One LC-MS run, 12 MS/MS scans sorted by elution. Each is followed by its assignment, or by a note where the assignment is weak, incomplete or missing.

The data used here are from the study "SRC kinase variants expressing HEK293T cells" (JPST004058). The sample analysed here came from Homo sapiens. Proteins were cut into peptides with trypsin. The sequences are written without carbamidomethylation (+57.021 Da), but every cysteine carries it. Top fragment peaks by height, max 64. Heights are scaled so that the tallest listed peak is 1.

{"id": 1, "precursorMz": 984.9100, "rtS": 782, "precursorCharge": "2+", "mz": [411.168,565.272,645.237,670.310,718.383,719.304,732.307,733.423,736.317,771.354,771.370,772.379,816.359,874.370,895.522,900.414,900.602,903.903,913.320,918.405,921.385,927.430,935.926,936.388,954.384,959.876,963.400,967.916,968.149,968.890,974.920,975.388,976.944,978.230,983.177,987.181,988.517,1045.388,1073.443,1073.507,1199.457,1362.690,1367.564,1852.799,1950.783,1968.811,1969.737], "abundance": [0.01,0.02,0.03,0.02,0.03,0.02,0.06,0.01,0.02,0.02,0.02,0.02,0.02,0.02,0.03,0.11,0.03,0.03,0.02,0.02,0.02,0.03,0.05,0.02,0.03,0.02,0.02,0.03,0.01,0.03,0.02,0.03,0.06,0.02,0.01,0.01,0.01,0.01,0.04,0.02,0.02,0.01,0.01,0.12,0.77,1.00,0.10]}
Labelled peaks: y3 at 411.168; y6 at 732.307; y7 at 913.320; b7 at 670.310; b8 at 771.370; b14(2+) at 736.317; b6-H2O at 565.272; prec-H3PO4(2+) at 935.926; prec at 1968.811
Best candidate: QPASAQSTPSTT[Phospho]PHSS[Phospho]PK
Certainty: 75%
Runners-up: QPASAQSTPSTT[Phospho]PHS[Phospho]SPK [5%]
The site of the modification is ambiguous.
Precursor neutral mass: 1967.805 Da

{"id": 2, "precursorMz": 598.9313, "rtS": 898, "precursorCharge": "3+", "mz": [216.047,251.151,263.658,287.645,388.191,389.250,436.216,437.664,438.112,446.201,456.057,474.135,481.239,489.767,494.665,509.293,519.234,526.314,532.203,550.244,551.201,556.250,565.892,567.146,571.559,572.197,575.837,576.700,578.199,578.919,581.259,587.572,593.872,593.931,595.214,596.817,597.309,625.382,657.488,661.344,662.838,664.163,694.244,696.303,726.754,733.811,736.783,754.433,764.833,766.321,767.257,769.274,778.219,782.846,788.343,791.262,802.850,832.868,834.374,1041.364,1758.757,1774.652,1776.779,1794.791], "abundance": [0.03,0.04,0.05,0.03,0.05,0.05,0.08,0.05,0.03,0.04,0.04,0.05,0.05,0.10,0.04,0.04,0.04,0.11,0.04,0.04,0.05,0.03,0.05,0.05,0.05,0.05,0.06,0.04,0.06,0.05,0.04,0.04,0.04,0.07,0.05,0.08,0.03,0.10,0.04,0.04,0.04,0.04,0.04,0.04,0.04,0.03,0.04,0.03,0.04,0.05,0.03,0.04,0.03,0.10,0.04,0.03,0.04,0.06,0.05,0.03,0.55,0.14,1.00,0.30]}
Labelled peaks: y3 at 389.250; y4 at 526.314; y4(2+) at 263.658; y5 at 625.382; y10(2+) at 596.817; y11(2+) at 661.344; y12(2+) at 782.846; b3 at 474.135; y4-NH3 at 509.293; b9-H2O(2+) at 576.700; prec at 1794.791
Best candidate: ETY[Phospho]ENTSHQVHTLR
Certainty: 90%
Precursor error: -0.7 ppm | Bond coverage: 6 of 13 | From protein: Formin-like protein 3 (FMNL3, Q8IVF7) | Precursor neutral mass: 1793.772 Da

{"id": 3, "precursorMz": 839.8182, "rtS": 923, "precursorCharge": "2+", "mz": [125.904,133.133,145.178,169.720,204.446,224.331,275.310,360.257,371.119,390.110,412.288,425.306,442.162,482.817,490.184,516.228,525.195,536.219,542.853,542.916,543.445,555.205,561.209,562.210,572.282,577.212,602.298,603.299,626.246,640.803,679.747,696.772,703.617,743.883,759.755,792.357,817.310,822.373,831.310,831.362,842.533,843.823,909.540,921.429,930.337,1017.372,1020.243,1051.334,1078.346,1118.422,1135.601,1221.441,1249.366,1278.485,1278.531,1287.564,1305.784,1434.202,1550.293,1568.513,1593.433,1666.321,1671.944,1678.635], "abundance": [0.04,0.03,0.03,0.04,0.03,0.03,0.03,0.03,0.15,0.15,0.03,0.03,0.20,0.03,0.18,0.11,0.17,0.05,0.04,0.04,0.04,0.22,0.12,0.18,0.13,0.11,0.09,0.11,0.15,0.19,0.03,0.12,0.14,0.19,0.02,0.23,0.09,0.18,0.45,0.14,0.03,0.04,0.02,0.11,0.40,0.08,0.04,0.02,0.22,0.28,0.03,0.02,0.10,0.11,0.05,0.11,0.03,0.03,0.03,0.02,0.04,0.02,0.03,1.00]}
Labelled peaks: y5 at 572.282; y7 at 930.337; y8 at 1017.372; y9 at 1118.422; b5 at 490.184; b6 at 561.209; b11-H2O at 1249.366; prec-NH3(2+) at 831.310
Best candidate: TADDSATSDY[Phospho]CPAPK
Certainty: 90%
Precursor error: -0.7 ppm | Bond coverage: 5 of 14 | From protein: DNA (cytosine-5)-methyltransferase 3B (DNMT3B, Q9UBC3) | Precursor neutral mass: 1677.622 Da

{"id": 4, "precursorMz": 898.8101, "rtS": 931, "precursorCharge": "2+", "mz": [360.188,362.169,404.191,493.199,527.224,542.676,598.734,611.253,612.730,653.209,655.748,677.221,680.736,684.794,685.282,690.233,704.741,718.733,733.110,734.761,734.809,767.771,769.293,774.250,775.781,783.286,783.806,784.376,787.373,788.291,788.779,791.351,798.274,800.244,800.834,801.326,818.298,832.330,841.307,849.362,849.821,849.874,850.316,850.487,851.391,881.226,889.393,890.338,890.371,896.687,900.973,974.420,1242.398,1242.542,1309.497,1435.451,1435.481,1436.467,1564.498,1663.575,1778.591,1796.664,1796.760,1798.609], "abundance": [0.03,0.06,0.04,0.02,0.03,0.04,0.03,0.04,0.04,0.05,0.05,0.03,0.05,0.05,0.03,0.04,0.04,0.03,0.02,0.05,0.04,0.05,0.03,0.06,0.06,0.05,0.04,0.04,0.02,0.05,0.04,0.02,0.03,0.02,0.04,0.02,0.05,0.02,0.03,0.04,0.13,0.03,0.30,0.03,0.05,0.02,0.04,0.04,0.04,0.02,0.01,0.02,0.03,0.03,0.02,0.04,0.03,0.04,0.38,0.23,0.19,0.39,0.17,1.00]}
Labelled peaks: y4 at 493.199; y10 at 1242.398; y11(2+) at 690.233; y14(2+) at 841.307; b12 at 1435.451; b13 at 1564.498; b14 at 1663.575; y13-H2O(2+) at 788.779; b13-NH3(2+) at 774.250; b14-H3PO4(2+) at 783.286; prec-H3PO4(2+) at 849.821; b12 13C at 1436.467
Best candidate: DSSQHT[Phospho]KS[Phospho]SGEMEVD
Certainty: 45%
Runners-up: DSSQHT[Phospho]KSS[Phospho]GEMEVD [30%]; DSSQHTKS[Phospho]S[Phospho]GEMEVD [25%]
The site of the modification is ambiguous.
From protein: Heat shock 70 kDa protein 4L (HSPA4L, O95757) | Precursor neutral mass: 1795.606 Da

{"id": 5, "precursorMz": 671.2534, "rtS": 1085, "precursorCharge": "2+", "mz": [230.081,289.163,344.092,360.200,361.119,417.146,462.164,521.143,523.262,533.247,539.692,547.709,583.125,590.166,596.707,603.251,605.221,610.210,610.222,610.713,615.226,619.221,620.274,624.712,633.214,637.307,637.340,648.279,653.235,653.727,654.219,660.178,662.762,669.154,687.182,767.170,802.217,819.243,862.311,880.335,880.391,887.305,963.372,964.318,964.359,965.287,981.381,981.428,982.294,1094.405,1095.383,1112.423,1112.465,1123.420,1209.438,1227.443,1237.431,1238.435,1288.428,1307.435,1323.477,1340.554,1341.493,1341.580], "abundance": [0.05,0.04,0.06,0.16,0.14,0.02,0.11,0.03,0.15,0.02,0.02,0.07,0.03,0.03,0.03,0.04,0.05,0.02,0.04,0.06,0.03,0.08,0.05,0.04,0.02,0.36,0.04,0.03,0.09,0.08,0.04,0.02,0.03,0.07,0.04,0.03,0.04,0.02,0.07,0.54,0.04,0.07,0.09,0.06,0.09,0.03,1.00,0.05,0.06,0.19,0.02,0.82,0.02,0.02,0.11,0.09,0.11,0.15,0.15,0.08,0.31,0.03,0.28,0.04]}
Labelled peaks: y2 at 289.163; y3 at 360.200; y4 at 523.262; y5 at 637.307; y6 at 880.335; y7 at 981.381; y8 at 1112.423; y9 at 1227.443; b2 at 230.081; b3 at 361.119; b4 at 462.164; b6 at 819.243; b7 at 982.294; y5-NH3 at 620.274; y7-H2O at 963.372; y7-NH3 at 964.359; y8-H2O at 1094.405; y8-NH3 at 1095.383; y8-H2O(2+) at 547.709; y9-H2O at 1209.438; y9-H2O(2+) at 605.221; b3-NH3 at 344.092; b5-H2O at 687.182; b6-NH3 at 802.217; b7-NH3 at 965.287; prec at 1341.493; internal Y[Phospho]NY at 521.143; internal MTY[Phospho]N at 590.166
Best candidate: NDMTY[Phospho]NYANR
Certainty: 99%
Precursor error: +4.9 ppm | Bond coverage: 8 of 9 | From protein: AT-rich interactive domain-containing protein 1A (ARID1A, O14497) | Precursor neutral mass: 1340.492 Da

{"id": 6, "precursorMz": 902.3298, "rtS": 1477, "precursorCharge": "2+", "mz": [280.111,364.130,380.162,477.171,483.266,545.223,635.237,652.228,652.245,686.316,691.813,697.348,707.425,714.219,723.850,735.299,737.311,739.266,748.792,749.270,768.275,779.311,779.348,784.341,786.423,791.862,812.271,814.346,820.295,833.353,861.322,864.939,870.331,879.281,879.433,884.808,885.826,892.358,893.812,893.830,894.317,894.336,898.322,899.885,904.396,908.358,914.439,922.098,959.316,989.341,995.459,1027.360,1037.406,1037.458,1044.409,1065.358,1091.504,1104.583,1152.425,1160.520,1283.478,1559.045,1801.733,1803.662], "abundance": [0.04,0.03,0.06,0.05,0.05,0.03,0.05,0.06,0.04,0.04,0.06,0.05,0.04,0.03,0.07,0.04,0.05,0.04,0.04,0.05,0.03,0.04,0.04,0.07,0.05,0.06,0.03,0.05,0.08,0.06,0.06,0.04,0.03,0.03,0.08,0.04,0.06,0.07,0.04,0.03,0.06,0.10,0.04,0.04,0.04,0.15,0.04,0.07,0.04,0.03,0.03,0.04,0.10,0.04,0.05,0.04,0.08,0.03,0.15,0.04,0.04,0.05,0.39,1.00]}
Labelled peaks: y5 at 779.311; y6 at 908.358; y7 at 1037.406; y8 at 1152.425; y11(2+) at 748.792; b5 at 652.245; y12-NH3(2+) at 820.295; b6-H2O at 749.270; b7-NH3 at 879.281; a2 at 280.111; prec-CH4SO(2+) at 870.331; prec-NH3(2+) at 893.812; prec at 1803.662; prec-NH3(2+) 13C at 894.317
Best candidate: FCNTEDEETM[Oxidation]Y[Phospho]LR
Certainty: 85%
Runners-up: FCNTEDEET[Phospho]M[Oxidation]YLR [5%]
The site of the modification is ambiguous.
Precursor error: -4.3 ppm | Bond coverage: 5 of 12 | From protein: STING ER exit protein (STEEP1, Q9H5V9) | Precursor neutral mass: 1802.645 Da

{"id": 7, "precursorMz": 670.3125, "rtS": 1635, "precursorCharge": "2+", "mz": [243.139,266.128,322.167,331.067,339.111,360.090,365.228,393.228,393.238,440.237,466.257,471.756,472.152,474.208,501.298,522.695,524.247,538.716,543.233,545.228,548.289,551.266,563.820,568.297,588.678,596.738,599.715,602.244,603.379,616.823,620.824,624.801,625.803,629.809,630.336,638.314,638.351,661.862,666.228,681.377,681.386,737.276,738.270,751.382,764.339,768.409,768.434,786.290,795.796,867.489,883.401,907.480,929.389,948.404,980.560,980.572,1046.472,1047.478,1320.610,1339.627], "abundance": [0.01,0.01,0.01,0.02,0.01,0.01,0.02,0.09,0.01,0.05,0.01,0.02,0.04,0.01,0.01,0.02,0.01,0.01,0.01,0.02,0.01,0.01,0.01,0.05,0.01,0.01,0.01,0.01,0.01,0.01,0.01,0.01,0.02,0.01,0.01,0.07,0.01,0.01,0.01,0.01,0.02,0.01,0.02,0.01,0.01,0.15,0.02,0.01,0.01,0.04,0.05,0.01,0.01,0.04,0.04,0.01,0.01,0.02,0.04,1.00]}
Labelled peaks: y3 at 440.237; y4 at 568.297; y5 at 681.377; y6 at 768.409; y7 at 867.489; y8 at 980.560; b3 at 472.152; y4-NH3 at 551.266; y6-NH3 at 751.382; a2 at 331.067; prec-H3PO4(2+) at 620.824
Best candidate: DY[Phospho]LVSLQHQR picked at isotope +1
Certainty: 90%
Bond coverage: 6 of 9 | Precursor neutral mass: 1338.610 Da (M+1 peak)

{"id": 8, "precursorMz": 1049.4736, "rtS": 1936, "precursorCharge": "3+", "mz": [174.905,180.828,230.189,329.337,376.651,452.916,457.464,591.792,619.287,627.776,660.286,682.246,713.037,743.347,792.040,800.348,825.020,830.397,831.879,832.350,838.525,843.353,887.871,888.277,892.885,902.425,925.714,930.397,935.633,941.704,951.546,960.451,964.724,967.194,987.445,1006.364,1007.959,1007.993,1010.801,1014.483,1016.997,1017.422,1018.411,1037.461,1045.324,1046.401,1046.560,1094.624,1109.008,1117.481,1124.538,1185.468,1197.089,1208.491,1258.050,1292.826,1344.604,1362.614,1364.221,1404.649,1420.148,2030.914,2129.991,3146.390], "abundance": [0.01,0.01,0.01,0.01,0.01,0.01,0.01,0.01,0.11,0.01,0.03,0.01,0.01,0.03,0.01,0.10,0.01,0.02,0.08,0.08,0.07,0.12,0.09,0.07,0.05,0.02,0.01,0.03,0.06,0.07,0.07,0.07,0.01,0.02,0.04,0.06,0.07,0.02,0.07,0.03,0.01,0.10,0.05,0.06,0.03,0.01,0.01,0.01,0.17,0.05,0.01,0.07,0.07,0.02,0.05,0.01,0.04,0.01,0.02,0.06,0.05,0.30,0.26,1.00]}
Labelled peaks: y7 at 843.353; y8 at 930.397; y9 at 1017.422; y12 at 1344.604; b9 at 1014.483; b14(2+) at 743.347; b19 at 2030.914; b20 at 2129.991; b21(2+) at 1109.008; y19-H3PO4(2+) at 960.451; y23-NH3(2+) at 1208.491; b17-H2O(2+) at 892.885; prec at 3146.390
Best candidate: ERTDVIQGDDVADATSEVEVSSTSETT[Phospho]PK
Certainty: 50%
Runners-up: ERTDVIQGDDVADATSEVEVSSTS[Phospho]ETTPK [15%]; ERTDVIQGDDVADATSEVEVSSTSET[Phospho]TPK [15%]; ERTDVIQGDDVADATSEVEVSST[Phospho]SETTPK [5%]
The site of the modification is ambiguous.
From protein: E3 SUMO-protein ligase RanBP2 (RANBP2, P49792) | Precursor neutral mass: 3145.399 Da

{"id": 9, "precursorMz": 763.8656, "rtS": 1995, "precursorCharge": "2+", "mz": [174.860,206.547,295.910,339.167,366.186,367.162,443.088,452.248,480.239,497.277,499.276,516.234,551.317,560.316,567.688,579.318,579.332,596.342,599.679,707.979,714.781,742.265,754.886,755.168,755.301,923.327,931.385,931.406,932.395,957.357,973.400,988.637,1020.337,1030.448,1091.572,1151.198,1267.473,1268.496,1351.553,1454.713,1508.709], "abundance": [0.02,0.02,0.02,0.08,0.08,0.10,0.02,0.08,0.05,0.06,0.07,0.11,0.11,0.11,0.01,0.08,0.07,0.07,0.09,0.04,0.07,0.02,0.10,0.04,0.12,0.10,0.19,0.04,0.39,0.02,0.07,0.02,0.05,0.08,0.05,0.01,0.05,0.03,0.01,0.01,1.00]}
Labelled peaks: y7 at 931.385; y8 at 1030.448; b5 at 497.277; b6 at 596.342; b4-NH3 at 367.162; b5-NH3 at 480.239; b6-NH3 at 579.318; b11-H2O at 1091.572
Best candidate: QPSALVPSVTEY[Phospho]R
Certainty: 60%
Precursor neutral mass: 1525.717 Da

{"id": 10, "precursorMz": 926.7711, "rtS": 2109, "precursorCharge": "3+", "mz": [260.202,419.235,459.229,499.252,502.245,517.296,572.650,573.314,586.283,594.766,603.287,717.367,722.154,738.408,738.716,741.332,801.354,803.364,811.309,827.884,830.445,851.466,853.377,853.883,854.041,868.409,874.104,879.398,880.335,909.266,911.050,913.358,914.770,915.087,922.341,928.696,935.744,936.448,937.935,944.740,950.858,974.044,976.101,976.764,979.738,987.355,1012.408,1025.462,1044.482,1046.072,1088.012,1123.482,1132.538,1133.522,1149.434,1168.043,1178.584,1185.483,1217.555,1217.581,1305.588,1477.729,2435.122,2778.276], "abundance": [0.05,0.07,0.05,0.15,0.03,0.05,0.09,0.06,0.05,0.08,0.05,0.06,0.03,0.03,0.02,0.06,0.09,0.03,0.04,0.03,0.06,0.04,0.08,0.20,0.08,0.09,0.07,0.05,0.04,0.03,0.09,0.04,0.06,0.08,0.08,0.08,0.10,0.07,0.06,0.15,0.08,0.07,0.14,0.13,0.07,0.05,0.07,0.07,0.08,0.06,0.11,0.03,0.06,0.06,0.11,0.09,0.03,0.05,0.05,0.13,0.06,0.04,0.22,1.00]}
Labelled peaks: y4 at 502.245; y7 at 851.466; y10 at 1305.588; y15(2+) at 936.448; y17(2+) at 1044.482; y18(2+) at 1088.012; y21(2+) at 1217.555; y14-NH3(2+) at 879.398; b6-H2O at 499.252; b7-H2O at 586.283; prec at 2778.276
Best candidate: SASVTASSESPVEIQNPY[Phospho]LHVEPEK
Certainty: 90%
Precursor error: +4.2 ppm | Bond coverage: 7 of 24 | From protein: Apoptosis-stimulating of p53 protein 2 (TP53BP2, Q13625) | Precursor neutral mass: 2777.291 Da

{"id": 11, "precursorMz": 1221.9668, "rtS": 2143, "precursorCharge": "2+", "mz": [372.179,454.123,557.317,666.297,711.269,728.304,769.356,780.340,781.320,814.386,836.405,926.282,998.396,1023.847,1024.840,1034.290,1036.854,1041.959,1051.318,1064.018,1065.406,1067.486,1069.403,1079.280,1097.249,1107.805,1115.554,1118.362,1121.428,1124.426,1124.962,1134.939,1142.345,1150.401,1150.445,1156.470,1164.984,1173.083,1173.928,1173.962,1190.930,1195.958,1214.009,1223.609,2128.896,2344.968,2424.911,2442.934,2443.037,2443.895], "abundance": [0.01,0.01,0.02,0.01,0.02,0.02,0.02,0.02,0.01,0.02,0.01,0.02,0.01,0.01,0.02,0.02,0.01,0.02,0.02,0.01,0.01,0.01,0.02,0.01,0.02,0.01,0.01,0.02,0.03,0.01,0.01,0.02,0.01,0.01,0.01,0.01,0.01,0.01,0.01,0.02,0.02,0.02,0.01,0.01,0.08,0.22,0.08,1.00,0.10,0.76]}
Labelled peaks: y5 at 666.297; y6 at 780.340; y17(2+) at 1065.406; b7 at 814.386; prec at 2442.934
Best candidate: IAELEEEQS[Phospho]QGS[Phospho]TTNSDWMK
Certainty: 25%
Runners-up: IAELEEEQS[Phospho]QGST[Phospho]TNSDWMK [10%]; IAELEEEQS[Phospho]QGSTT[Phospho]NSDWMK [10%]; IAELEEEQSQGS[Phospho]T[Phospho]TNSDWMK [5%]
The site of the modification is ambiguous.
Precursor neutral mass: 2441.919 Da

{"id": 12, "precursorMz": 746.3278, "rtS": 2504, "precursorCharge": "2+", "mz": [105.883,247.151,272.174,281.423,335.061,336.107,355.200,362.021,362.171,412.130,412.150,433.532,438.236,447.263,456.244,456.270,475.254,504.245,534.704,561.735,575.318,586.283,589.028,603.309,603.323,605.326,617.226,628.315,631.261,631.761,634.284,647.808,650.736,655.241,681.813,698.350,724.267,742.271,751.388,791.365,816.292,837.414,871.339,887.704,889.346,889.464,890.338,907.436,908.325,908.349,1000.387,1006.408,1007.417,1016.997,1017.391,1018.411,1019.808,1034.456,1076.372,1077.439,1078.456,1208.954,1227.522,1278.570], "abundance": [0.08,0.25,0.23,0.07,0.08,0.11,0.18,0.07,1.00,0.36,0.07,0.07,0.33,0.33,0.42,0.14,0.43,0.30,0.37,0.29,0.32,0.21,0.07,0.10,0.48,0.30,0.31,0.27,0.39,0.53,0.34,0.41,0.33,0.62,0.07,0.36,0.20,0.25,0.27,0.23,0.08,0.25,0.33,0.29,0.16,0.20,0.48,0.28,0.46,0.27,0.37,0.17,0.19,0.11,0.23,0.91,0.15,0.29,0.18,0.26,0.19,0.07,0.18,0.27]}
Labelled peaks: y2 at 272.174; y5 at 655.241; y6 at 742.271; y7 at 889.346; y8 at 1017.391; b3 at 362.171; b4 at 475.254; b5 at 603.309; b7 at 837.414; y6-H2O at 724.267; y7-H3PO4 at 791.365; y7-H2O at 871.339; y8-NH3 at 1000.387; y10-H2O at 1227.522; y11-H3PO4(2+) at 647.808; b5-NH3 at 586.283; a5 at 575.318; internal FDLQ at 504.245
Best candidate: VFDLQFSTDS[Phospho]PR
Certainty: 95%
Precursor error: -2.2 ppm | Bond coverage: 6 of 11 | From protein: Condensin complex subunit 2 (NCAPH, Q15003) | Precursor neutral mass: 1490.641 Da